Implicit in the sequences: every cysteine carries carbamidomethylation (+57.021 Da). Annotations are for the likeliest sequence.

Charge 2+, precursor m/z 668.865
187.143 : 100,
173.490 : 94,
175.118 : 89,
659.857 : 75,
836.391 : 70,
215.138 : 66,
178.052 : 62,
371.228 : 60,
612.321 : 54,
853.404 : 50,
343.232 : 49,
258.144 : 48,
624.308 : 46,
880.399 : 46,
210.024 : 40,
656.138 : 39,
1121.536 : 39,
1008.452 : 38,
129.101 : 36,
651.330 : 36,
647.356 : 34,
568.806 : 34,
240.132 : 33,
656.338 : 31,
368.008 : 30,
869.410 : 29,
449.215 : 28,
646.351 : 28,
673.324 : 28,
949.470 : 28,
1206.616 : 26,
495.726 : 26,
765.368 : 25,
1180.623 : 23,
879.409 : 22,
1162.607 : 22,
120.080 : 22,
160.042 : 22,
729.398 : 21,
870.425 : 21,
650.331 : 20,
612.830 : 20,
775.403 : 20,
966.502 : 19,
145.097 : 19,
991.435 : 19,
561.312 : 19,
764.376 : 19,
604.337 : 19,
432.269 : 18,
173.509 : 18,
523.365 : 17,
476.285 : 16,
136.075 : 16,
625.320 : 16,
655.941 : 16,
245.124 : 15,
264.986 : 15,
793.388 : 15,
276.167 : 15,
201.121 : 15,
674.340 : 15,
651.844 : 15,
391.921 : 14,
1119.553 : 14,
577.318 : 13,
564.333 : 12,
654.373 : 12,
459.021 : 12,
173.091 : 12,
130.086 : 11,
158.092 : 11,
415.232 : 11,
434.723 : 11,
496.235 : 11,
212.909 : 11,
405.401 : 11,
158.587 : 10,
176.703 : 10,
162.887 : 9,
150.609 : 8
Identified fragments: y1 at 175.118, y8 at 966.502, y10 at 1180.623, b3 at 258.144, b4 at 371.228, b7 at 765.368, b8 at 836.391, b9 at 949.470, b11 at 1162.607, y1-17 at 158.092, b3-18 at 240.132, a2 at 129.101, a4 at 343.232, prec-18^2+ at 659.857, imm(F) at 120.080
Likeliest peptide: VGTLSFCALGRR (0.90)
Modifications: only the fixed ones; Calculated monoisotopic mass: 1335.7081 Da; Intensity explained: 27%; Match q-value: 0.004; Protein match: Uncharacterized protein (Rnasel, Q8BIY0); Protein positions: 634-645; Organism: Mus musculus; Measured neutral mass: 1335.715 Da; Order taken from the database: V1-G2, S5-C7, G10-R11

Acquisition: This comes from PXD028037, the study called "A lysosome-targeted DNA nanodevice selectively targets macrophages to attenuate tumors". The sample analysed here came from Mus musculus. Proteins were proteolysed with trypsin. These are HCD spectra acquired on Orbitrap Fusion Lumos.